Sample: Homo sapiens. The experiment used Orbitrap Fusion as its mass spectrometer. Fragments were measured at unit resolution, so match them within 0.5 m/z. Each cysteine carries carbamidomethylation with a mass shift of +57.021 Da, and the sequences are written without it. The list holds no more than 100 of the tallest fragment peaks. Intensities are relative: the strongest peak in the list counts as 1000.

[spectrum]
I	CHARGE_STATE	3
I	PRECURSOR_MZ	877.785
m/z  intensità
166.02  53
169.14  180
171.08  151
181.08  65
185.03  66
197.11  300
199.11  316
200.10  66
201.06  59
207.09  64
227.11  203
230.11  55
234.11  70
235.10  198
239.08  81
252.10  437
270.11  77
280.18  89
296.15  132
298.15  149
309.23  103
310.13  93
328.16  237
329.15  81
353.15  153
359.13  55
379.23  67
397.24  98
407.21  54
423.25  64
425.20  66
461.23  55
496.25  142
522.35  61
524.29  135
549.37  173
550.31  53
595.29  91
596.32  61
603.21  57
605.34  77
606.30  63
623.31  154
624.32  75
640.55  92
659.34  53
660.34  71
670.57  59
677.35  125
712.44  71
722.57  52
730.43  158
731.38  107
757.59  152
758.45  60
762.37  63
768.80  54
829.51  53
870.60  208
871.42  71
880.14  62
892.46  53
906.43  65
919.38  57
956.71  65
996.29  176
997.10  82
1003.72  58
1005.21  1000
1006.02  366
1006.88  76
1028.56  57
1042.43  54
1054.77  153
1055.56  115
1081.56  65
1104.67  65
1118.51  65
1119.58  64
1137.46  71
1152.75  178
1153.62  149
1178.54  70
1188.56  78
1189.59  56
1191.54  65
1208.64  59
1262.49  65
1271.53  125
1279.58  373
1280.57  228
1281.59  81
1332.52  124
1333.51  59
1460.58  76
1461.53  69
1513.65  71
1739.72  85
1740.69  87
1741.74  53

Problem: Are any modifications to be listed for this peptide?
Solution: Yes (a heavy SILAC label on K25).

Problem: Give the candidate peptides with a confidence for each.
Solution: {"TPEPVVPTAPEPHPTTSTDQPVTPK[Label:13C(6)15N(2)]": 0.99}

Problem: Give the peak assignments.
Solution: a2 (171.08) | b2-H2O (181.08) | b2 (199.11) | y4++ (227.11) | y2-H2O (234.11) | y2-NH3 (235.10) | y2 (252.10) | b3 (328.16) | y3 (353.15) | b4-H2O (407.21) | b4 (425.20) | a5 (496.25) | b5 (524.29) | y5 (549.37) | y5 isotope (550.31) | a6 (595.29) | b6-H2O (605.34) | b6 (623.31) | b6 isotope (624.32) | y12++ (640.55) | y6-H2O (659.34) | y6-NH3 (660.34) | y6 (677.35) | y14++ (757.59) | y16++ (870.60) | b9 (892.46) | y18++ (956.71) | y19++ (1005.21) | y20++ (1054.77) | y10 (1081.56) | b11 (1118.51) | y22++ (1152.75) | y12 (1279.58) | y12 isotope (1280.57) | y14 (1513.65) | y16 (1739.72) | y16 isotope (1740.69)

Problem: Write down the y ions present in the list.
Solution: y2, y3, y4, y5, y6, y10, y12, y14, y16, y18, y19, y20 and y22.

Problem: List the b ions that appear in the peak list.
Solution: b2, b3, b4, b5, b6, b9 and b11.

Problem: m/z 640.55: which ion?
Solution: The ion at m/z 640.55 is y12++, corresponding to the last 12 residues (PTTSTDQPVTPK), charge 2+.

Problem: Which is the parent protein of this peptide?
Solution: Mediator of DNA damage checkpoint protein 1 (MDC1, Q14676), residues 1608 to 1632.